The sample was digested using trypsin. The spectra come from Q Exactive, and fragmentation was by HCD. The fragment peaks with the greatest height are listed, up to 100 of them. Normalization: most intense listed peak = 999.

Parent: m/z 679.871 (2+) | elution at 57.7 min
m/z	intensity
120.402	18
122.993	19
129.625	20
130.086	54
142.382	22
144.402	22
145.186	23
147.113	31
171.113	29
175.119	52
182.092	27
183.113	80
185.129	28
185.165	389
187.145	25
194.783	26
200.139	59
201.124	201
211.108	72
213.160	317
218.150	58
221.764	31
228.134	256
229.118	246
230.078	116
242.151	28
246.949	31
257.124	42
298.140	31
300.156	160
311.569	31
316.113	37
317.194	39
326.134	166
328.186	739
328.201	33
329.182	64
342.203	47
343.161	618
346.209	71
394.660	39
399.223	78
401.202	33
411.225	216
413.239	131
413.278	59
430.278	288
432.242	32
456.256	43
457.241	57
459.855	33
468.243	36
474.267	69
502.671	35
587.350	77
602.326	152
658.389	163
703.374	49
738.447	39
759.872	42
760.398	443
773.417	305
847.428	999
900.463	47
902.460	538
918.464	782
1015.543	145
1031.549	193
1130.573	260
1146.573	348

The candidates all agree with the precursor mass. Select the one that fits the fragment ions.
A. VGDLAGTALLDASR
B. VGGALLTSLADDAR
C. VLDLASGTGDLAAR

C.

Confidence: 0.99
Ion assignments:
* 847.428 = y9
* 918.464 = y10
* 328.186 = b3
* 760.398 = y8
* 185.165 = a2
* 1146.573 = y12
* 213.160 = b2
* 430.278 = y4
* 229.118 = internal LD
* 201.124 = internal LD-CO
* 1031.549 = y11
* 300.156 = internal DLA
* 602.326 = y6
* 413.239 = internal LDLA
* 329.182 = internal LASG
* 175.119 = y1
* 703.374 = y7
* 342.203 = internal LDL
* 317.194 = y3
* 185.129 = internal LA
Probable co-eluting peptide: LNDLEDALQQAK [z=2] - y1 147.113, y2 218.150, b2 228.134, b3 343.161, y3 346.209, y4 474.267, y5 587.350, y6 658.389, y7 773.417, y8 902.460, y9 1015.543, y10 1130.573